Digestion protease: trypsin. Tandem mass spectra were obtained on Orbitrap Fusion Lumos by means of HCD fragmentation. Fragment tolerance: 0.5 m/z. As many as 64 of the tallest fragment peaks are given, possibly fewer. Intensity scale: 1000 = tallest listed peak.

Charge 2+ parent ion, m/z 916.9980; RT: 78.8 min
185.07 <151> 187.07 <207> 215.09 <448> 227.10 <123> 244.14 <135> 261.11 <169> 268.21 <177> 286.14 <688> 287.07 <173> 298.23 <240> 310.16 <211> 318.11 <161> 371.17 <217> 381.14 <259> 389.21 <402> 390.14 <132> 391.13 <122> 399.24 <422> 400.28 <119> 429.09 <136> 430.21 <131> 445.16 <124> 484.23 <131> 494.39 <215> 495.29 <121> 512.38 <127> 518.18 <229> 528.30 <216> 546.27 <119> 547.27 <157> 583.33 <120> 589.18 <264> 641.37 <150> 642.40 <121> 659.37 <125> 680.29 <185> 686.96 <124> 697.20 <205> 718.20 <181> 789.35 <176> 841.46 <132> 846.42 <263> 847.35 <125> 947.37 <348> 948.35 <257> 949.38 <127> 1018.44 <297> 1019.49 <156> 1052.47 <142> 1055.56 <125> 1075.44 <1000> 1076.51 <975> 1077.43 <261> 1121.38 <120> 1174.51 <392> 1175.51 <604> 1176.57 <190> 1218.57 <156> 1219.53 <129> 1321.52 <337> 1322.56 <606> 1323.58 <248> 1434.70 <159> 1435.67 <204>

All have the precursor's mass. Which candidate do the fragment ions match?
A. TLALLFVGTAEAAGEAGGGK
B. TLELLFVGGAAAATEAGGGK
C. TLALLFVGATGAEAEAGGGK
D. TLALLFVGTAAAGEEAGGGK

The answer is C.

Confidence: very likely
Peaks accounted for: 261.11 is y3, 318.11 is y4, 389.21 is y5, 518.18 is y6, 589.18 is y7, 718.20 is y8, 789.35 is y9, 846.42 is y10, 947.37 is y11, 1018.44 is y12, 1075.44 is y13, 1174.51 is y14, 1321.52 is y15, 1434.70 is y16, 215.09 is b2, 286.14 is b3, 399.24 is b4, 512.38 is b5, 659.37 is b6, 244.14 is y3-NH3, 268.21 is b3-H2O, 381.14 is b4-H2O, 641.37 is b6-H2O, 484.23 is a5, 187.07 is a2 or y2-NH3, 371.17 is a4 or y5-H2O, 390.14 is y5 isotope, 400.28 is b4 isotope, 847.35 is y10 isotope, 948.35 is y11 isotope, 1019.49 is y12 isotope